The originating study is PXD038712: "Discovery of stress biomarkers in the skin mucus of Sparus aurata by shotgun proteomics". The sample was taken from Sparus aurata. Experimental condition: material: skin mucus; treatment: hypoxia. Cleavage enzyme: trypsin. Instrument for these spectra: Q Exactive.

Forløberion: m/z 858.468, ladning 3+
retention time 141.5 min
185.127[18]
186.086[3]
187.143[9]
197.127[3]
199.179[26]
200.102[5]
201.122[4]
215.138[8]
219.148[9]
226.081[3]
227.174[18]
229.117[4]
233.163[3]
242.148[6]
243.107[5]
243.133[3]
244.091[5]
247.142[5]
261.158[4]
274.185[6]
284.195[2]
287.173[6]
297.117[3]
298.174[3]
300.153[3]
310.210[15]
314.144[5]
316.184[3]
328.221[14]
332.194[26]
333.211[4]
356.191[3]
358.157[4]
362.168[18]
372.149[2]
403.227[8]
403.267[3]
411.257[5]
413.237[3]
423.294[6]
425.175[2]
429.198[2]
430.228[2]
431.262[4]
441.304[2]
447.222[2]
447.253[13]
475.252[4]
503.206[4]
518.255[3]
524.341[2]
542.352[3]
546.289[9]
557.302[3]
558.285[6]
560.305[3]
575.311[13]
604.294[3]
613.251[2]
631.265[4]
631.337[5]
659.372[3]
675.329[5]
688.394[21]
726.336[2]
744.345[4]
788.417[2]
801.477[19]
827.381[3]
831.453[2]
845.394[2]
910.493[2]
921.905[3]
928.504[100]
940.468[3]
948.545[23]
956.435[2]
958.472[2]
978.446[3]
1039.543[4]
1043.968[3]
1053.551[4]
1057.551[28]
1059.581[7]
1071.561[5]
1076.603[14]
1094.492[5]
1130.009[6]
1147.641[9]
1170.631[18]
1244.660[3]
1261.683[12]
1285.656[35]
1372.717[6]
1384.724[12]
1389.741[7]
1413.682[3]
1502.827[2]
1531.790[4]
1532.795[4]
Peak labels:
m/z 333.211: y3 +SVK
m/z 447.253: y4 +N
m/z 575.311: y5 +Q
m/z 688.394: y6 +L
m/z 801.477: y7 +L
m/z 948.545: y8 +F
m/z 1076.603: y9 +Q
m/z 1147.641: y10 +A
m/z 1261.683: y11 +N
m/z 1389.741: y12 +Q
m/z 1502.827: y13 +I
m/z 227.174: b2 +II
m/z 328.221: b3 +T
m/z 441.304: b4 +I
m/z 542.352: b5 +T
m/z 1071.561: b10
m/z 316.184: y3-NH3
m/z 430.228: y4-NH3
m/z 557.302: y5-H2O
m/z 558.285: y5-NH3
m/z 1059.581: y9-NH3
m/z 1244.660: y11-NH3
m/z 1372.717: y12-NH3
m/z 310.210: b3-H2O
m/z 423.294: b4-H2O
m/z 524.341: b5-H2O
m/z 1053.551: b10-H2O
m/z 199.179: a2
m/z 186.086: NA internal
m/z 187.143: IT-CO internal
m/z 197.127: IT-H2O internal
m/z 200.102: AQ internal
m/z 215.138: IT internal
m/z 233.163: FL-CO internal
m/z 242.148: QI internal
m/z 243.107: QN internal
m/z 244.091: QD internal
m/z 261.158: FL internal
m/z 314.144: QNA internal
m/z 356.191: IQN internal
m/z 372.149: QDQ internal
Best match: IITITGTQDQIQNAQFLLQNSVK, confident, 99%
Mods: none
Monoisotopic mass: 2572.3861 Da
Cleavages seen: 15 of 22
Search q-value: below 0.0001
Protein match: Heterogeneous nuclear ribonucleoprotein K (HNRNPK, A0A671V346)
Position in protein: 407-429
Order taken from the database: G6-Q10, S21-K23